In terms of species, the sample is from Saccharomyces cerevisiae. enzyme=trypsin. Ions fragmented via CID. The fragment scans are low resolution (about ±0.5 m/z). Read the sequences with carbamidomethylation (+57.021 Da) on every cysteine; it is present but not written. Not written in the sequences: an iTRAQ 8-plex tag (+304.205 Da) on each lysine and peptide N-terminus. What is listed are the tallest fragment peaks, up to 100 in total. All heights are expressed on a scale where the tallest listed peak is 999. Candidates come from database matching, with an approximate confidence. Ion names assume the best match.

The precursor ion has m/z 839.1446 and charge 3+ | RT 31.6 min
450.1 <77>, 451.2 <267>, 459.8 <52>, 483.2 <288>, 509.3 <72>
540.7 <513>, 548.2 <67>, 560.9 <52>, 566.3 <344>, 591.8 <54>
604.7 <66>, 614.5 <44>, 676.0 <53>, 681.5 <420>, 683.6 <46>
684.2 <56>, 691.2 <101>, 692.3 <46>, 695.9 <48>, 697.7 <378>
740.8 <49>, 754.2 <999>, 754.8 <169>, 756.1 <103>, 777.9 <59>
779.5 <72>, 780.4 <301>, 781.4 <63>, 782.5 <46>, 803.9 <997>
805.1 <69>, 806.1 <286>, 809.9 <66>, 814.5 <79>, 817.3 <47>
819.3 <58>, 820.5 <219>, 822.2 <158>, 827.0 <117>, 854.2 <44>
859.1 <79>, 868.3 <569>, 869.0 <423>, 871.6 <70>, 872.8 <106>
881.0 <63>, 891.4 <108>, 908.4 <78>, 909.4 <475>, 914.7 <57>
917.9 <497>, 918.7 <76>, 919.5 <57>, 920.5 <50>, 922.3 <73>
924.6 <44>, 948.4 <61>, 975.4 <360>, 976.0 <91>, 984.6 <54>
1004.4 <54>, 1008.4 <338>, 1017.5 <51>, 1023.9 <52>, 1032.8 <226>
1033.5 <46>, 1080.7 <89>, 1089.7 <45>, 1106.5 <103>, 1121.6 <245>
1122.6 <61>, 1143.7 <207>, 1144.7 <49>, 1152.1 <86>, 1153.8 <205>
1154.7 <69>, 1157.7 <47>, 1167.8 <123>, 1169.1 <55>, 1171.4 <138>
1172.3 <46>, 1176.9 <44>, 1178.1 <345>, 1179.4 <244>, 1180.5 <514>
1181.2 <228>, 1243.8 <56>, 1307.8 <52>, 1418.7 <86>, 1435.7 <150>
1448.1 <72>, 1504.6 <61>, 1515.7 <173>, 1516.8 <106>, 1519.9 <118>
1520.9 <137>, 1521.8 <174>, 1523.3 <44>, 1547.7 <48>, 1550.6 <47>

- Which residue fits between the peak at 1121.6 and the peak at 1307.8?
  gap=186.2; residue=tryptophan (W); residue mass=186.1

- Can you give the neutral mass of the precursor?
  With 1.00728 as the proton mass, (m/z − 1.00728) × 3 = 2514.412 Da.

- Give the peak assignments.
  451.2: y1; 483.2: b3(2+); 540.7: b4(2+); 566.3: y2; 681.5: y3; 697.7: b6(2+); 754.2: b7(2+); 780.4: y4; 781.4: y4 13C; 803.9: b8(2+); 868.3: b9(2+); 891.4: y5-18; 909.4: y5; 917.9: b10(2+); 975.4: b11(2+); 1032.8: b12(2+); 1080.7: b4; 1121.6: y7; 1122.6: y7 13C; 1307.8: y8; 1418.7: y9-17; 1435.7: y9

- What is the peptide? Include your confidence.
  1. KLDDQWLVEVDDK | secure, 99%

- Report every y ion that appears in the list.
  y1, y2, y3, y4, y5, y7, y8 and y9.